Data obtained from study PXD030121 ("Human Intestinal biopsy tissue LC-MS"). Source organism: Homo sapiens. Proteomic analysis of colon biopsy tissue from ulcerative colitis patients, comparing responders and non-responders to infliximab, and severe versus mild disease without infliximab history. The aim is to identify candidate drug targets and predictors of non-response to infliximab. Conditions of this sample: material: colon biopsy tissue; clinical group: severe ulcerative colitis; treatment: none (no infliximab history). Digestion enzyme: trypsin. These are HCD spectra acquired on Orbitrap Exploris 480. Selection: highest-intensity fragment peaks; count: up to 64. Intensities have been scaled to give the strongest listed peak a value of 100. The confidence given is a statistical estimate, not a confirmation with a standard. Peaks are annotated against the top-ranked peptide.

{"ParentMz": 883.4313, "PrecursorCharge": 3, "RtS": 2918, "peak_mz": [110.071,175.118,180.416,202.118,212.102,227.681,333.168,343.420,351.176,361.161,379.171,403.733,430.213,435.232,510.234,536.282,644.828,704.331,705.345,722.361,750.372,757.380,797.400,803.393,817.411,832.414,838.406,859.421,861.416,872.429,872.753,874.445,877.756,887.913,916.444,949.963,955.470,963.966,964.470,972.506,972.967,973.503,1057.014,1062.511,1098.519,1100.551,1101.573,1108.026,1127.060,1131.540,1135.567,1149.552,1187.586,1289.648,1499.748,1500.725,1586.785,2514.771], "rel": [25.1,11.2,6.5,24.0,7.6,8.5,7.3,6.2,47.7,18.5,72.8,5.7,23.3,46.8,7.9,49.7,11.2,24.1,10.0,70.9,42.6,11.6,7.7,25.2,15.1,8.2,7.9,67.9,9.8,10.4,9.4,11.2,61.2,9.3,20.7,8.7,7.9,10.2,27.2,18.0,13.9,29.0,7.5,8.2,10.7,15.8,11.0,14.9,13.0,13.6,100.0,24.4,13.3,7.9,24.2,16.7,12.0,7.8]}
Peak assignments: y(1) +R (175.118), y(3) +PY (435.232), y(4) +T (536.282), y(5) +W (722.361), y(6) +H (859.421), y(6)++ (430.213), y(7) +I (972.506), y(8) +Q (1100.551), y(9) +S (1187.586), y(10)++ +T (644.828), y(12) +PN (1499.748), y(12)++ (750.372), y(13) +S (1586.785), y(15)++ +TS (887.913), y(16)++ +G (916.444), y(17)++ +L (972.967), y(20)++ +PLD (1135.567), b(4) (379.171), b(7) +PLD (704.331), b(8) +L (817.411), b(9) +G (874.445), b(11) +TS (1062.511), b(12) +S (1149.552), b(19)++ (963.966), b(20)++ +W (1057.014), y(5)-NH3 (705.345), y(7)-NH3 (955.470), y(17)-NH3++ (964.470), y(20)-NH3++ (1127.060), b(4)-H2O (361.161), b(12)-H2O (1131.540), b(21)-H2O++ (1098.519), a(4) (351.176), prec-NH3+++ (877.756), PN internal (212.102), immonium H (110.071)
Interpretation: GPSHPLDLGTSSPNTSQIHWTPYR [99%]
Calculated monoisotopic mass: 2647.2779 Da
Error: -2.2 ppm
Explained intensity: 79%
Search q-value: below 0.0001
Protein: Vinexin (SORBS3, O60504)
Position in protein: 595-618
Taxon: Homo sapiens
Residues the ladder does not order: G1-H4, P5-D7, T10-S11, P13-N14, P22-Y23